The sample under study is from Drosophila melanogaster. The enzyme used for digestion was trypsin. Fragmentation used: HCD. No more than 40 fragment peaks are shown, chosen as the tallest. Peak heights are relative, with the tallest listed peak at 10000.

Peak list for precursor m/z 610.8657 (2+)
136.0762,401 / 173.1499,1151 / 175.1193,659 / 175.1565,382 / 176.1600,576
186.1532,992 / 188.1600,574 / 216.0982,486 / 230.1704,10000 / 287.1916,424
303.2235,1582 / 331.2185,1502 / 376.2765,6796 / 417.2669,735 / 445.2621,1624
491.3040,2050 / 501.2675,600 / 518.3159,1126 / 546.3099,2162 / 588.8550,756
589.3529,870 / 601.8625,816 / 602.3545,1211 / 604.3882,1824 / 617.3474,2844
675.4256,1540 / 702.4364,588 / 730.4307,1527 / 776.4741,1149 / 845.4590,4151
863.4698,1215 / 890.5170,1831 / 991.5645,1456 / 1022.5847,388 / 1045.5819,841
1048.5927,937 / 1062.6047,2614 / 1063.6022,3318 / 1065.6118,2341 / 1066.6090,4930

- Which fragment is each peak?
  [(230.1704, "intact tag"), (376.2765, "y1"), (845.4590, "b6"), (617.3474, "b4"), (546.3099, "b3"), (491.3040, "y2"), (890.5170, "y6"), (604.3882, "y3"), (445.2621, "b2"), (303.2235, "a1"), (675.4256, "y4"), (730.4307, "b5"), (331.2185, "b1"), (602.3545, "p-NH3^2+"), (776.4741, "y5"), (518.3159, "a3"), (589.3529, "a4"), (601.8625, "p-H2O^2+"), (417.2669, "a2"), (702.4364, "a5"), (216.0982, "NT internal")]

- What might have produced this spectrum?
  [+229.1629]-TNTALDK[+229.1629]
How sure: 99%
Next best: none

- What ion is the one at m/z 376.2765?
  m/z 376.2765 is identified as y1, representing the last residue (K), charge 1+.